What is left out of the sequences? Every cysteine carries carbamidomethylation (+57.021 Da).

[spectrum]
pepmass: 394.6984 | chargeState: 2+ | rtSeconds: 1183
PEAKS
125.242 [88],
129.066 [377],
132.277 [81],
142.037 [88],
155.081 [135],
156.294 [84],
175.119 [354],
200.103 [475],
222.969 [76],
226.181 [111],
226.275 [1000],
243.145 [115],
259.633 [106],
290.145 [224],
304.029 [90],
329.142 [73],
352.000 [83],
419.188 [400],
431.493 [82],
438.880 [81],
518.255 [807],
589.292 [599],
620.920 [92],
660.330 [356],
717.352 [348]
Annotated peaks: 129.066 b2, 175.119 y1, 200.103 b3, 259.633 y4 2+, 290.145 y2, 419.188 y3, 518.255 y4, 589.292 y5, 660.330 y6, 717.352 y7
Rank 1: AGAAVEDR [firm, 99%]
Mods: none; Molecular formula: C31H53N11O13; Calculated monoisotopic mass: 787.3824 Da; Precursor error: -0.2 ppm; Explained intensity: 64%; Backbone bonds with an ion: 7 of 7; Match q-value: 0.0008; Protein match: Acetyl-coenzyme A synthetase (CHLRE_07g353450v5, A8JFR9); Taxon: Chlamydomonas reinhardtii; Order not shown by the fragments: none

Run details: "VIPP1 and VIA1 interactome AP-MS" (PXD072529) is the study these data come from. Species in the dataset: Synechocystis sp. PCC 6803 and Chlamydomonas reinhardtii. Conditions of this sample: extract: co-immunoprecipitation eluate, in-gel trypsin digest. Digestion was done with trypsin. Peptide fragmentation: HCD.